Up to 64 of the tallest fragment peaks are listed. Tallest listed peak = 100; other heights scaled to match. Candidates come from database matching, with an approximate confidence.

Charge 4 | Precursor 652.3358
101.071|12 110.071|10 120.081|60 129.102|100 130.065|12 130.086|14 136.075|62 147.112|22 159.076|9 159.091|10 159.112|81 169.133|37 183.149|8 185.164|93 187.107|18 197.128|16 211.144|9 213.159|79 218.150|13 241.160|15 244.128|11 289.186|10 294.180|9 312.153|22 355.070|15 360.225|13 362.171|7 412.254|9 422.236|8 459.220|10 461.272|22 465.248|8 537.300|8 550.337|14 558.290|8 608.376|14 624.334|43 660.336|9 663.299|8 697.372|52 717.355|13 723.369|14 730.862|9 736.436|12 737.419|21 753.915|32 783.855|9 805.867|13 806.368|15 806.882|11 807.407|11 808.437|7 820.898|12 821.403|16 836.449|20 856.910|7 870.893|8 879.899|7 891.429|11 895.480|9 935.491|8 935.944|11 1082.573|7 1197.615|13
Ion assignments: 147.112 = y1 +K, 218.150 = y2 +A, 289.186 = y3 +A, 360.225 = y4 +A, 558.290 = y11++, 805.867 = y16++, 935.944 = y18++ +LF, 807.407 = y23+++, 187.107 = b2 +SV, 412.254 = b4 +KP, 608.376 = b6 +PV, 736.436 = b7 +Q, 129.102 = y1-H2O, 130.086 = y1-NH3, 935.491 = y10-NH3, 870.893 = y17-NH3++, 159.112 = a2, 294.180 = internal PPV, 422.236 = internal PPVQ, 101.071 = imm(Q), 120.081 = imm(F), 136.075 = imm(Y), 806.368 = y16++ isotope
Peptide candidates: {"SVKPPVQLFGLEGTYASALYSAAAK + a potassium ion in place of a proton (+37.956 Da) (site open)": "40%"}

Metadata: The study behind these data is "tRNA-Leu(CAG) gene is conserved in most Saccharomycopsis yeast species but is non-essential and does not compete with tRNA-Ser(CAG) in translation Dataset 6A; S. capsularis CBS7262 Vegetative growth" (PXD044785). Sample origin: Saccharomycopsis capsularis. Sample details: strain: CBS7262; material: cells; time: vegetative growth, 3 days; medium: YPD agar. Digestion protease: trypsin. The spectra come from Q Exactive, and fragmentation was by HCD.